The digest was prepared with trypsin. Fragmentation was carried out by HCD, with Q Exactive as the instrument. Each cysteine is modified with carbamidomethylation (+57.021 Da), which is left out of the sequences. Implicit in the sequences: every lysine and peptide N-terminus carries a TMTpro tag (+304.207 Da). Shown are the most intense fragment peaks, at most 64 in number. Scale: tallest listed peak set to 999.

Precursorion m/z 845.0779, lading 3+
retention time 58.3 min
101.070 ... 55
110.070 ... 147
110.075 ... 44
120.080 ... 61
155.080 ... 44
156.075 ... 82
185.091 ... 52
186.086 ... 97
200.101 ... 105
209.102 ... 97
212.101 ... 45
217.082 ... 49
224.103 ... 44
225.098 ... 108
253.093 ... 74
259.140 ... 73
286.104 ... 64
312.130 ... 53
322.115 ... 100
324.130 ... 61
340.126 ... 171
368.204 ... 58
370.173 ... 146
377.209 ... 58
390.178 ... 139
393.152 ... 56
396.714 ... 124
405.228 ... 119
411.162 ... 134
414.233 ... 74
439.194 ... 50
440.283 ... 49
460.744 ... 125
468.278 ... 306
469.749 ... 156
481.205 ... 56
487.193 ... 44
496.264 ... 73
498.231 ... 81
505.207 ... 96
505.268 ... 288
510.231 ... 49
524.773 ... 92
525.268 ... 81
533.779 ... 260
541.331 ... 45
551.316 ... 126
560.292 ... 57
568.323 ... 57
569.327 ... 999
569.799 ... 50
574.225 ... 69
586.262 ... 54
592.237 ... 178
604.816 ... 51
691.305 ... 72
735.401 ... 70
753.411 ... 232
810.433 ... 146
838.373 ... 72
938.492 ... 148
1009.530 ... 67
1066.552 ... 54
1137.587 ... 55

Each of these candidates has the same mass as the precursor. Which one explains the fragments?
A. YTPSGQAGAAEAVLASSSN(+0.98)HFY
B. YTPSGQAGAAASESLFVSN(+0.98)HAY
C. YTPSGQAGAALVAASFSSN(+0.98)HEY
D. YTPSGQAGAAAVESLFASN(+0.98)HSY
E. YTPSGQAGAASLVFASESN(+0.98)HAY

Select B (YTPSGQAGAAASESLFVSN(+0.98)HAY).

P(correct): 99%
Fragment annotation: 390.178 is y3, 505.207 is y4, 592.237 is y5, 691.305 is y6, 838.373 is y7, 468.278 is b1, 569.327 is b2, 753.411 is b4, 810.433 is b5, 938.492 is b6, 1009.530 is b7, 1066.552 is b8, 1137.587 is b9, 487.193 is y4-H2O, 574.225 is y5-H2O, 551.316 is b2-H2O, 735.401 is b4-H2O, 440.283 is a1, 541.331 is a2, 185.091 is PS internal, 186.086 is GQ internal, 200.101 is QA internal, 209.102 is HA internal, 217.082 is SE internal, 225.098 is N(+0.98)H-CO internal, 253.093 is N(+0.98)H internal, 322.115 is SN(+0.98)H-H2O internal, 324.130 is N(+0.98)HA internal, 340.126 is SN(+0.98)H internal, 370.173 is PSGQ internal, 411.162 is SN(+0.98)HA internal, 439.194 is VSN(+0.98)H internal, 498.231 is PSGQAG internal, 101.070 is imm Q, 110.070 is imm H, 120.080 is imm F